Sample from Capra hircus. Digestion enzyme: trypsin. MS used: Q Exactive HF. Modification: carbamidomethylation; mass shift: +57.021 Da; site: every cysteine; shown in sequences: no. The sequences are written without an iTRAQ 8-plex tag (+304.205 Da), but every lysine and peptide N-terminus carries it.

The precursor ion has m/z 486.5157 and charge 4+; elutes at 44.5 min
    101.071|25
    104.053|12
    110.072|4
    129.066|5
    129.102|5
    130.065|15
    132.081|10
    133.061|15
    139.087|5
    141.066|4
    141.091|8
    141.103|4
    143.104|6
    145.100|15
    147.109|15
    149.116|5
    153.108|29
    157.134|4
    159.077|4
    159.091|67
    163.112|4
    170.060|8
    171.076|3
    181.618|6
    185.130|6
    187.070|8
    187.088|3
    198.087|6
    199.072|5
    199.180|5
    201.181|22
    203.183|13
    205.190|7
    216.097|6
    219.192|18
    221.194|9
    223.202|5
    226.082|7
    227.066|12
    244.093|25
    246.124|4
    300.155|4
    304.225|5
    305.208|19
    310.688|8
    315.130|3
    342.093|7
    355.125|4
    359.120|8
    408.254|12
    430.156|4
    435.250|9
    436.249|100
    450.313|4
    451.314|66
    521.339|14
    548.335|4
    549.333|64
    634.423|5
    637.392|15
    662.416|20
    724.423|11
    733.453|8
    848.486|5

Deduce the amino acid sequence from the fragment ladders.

With m/z 486.5157 and charge 4+, the precursor has a neutral mass of 1942.034 Da.

y series, C-terminal end first, starting from the mass of water plus a proton (19.018):
y1 451.314: +432.296 = K(+304.21)
y2 637.392: +186.078 = W
y3 724.423: +87.031 = S
Last y ion to MH+: 1218.62 = a gap of unknown composition

Beginning at a proton (1.007), read the b ions from the N-terminus:
b1 436.249: +435.242 = M with the terminal +304.21
b2 549.333: +113.084 = L/I
b3 662.416: +113.083 = L/I
b4 733.453: +71.037 = A
b5 848.486: +115.033 = D

Given the precursor mass, the b ion at 848.486 and the y ion at 724.423 break bonds that are 371.14 apart: a gap of unknown composition

What the steps support is MLLAD{371.14}SWK; they leave the rest open. L = Leu or Ile.

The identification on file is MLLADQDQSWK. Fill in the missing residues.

QDQ weighs 371.144, for the gap of 371.14.
Total: 1942.044 Da calculated, 1942.034 Da from the precursor.

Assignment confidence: 99%
Fragment assignments: immonium Q 101.07; immonium M 104.05; int AD-CO 159.08; immonium W 159.09; int AD 187.07; int QS-H2O 198.09; int QS 216.10; int DQ 244.09; int LAD 300.16; intact tag 305.21; y2-NH3++ 310.69; int ADQ 315.13; int DQD 359.12; a1 408.25; int ADQD 430.16; b1 436.25; y1 451.31; a2 521.34; b2 549.33; a3 634.42; y2 637.39; b3 662.42; y3 724.42; b4 733.45; b5 848.49